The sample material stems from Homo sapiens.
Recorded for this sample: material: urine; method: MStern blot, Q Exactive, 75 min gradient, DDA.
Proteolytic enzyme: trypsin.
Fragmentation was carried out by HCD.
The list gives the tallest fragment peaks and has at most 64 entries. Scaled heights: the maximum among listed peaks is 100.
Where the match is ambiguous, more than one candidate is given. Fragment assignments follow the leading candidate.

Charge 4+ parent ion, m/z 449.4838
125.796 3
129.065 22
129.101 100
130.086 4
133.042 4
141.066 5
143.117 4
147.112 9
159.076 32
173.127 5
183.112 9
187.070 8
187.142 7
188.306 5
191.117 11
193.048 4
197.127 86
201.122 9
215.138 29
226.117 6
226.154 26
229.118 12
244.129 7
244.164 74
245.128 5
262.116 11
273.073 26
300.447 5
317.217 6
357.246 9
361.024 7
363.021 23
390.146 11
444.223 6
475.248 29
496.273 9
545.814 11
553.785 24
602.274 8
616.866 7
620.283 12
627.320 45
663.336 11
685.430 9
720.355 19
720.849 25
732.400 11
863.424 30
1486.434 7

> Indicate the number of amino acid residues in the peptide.
It has 15 residues.

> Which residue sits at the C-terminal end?
Lysine, K.

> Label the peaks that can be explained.
y1 = 147.112, y2 = 244.164, y3 = 357.246, y6 = 732.400, y8²⁺ = 496.273, y9²⁺ = 553.785, y10²⁺ = 627.320, y12²⁺ = 720.355, y1-H2O = 129.101, y1-NH3 = 130.086, y2-H2O = 226.154, a2 = 215.138, Imm-C(cam) = 133.042

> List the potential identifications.
EILDAFDKMC[Carbamidomethyl]SKLPK (confident)

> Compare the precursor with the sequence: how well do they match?
Expected m/z 449.4837; deviation +0.3 ppm.

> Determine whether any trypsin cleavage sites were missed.
2, after K8 and K12.

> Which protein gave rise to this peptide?
Prosaposin (PSAP, P07602), residues 337 to 351.